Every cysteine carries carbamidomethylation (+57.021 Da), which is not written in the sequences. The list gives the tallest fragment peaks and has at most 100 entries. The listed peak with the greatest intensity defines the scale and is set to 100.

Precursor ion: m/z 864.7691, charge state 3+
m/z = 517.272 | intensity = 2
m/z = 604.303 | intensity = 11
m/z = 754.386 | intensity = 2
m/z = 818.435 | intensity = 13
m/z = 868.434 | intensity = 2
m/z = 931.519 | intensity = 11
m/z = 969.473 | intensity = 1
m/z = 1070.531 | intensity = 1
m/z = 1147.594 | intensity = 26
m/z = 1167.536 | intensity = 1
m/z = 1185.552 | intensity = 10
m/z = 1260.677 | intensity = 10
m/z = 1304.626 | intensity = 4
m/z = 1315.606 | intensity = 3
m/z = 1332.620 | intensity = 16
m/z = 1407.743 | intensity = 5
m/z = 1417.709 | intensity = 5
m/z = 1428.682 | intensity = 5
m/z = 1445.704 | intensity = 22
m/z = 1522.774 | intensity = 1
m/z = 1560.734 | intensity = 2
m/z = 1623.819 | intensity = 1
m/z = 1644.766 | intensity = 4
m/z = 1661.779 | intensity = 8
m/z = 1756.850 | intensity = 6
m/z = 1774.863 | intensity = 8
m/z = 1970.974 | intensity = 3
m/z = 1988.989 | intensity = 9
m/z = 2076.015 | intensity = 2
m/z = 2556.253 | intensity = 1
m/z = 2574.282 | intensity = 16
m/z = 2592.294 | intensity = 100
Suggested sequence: LNEHFLNTTDFLDTIK[hydroxyisobutyryl]SNLDR - good, 90%
Modified residues: hydroxyisobutyrylation on K16; Molecular formula: C114H178N30O39; Theoretical neutral mass: 2591.2867 Da; Cleavages seen: 12 of 20; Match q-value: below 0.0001; From protein: Isocitrate dehydrogenase [NADP], mitochondrial (Idh2, P54071)
Marked peaks: 2592.294 parent, 1147.594 y9, 1445.704 b12, 1332.620 b11, 818.435 y6, 604.303 y5, 931.519 y7, 1185.552 b10, 1260.677 y10, 1988.989 b16, 1661.779 b14, 1774.863 b15, 1756.850 b15-H2O, 1417.709 a12, 1407.743 y11, 1428.682 b12-NH3, 1644.766 b14-NH3, 1304.626 a11, 1970.974 b16-H2O, 868.434 b7, 1560.734 b13, 2076.015 b17, 517.272 y4, 754.386 b6, 1522.774 y12, 1623.819 y13, 969.473 b8, 1070.531 b9, 1167.536 b10-H2O

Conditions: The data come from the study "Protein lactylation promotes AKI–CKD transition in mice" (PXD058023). The sample material stems from Mus musculus. Sample conditions: material: kidney. Digestion: trypsin. Instrument of acquisition: timsTOF Pro. Processing: isotope clusters collapsed and converted to charge 1; other peaks left as measured.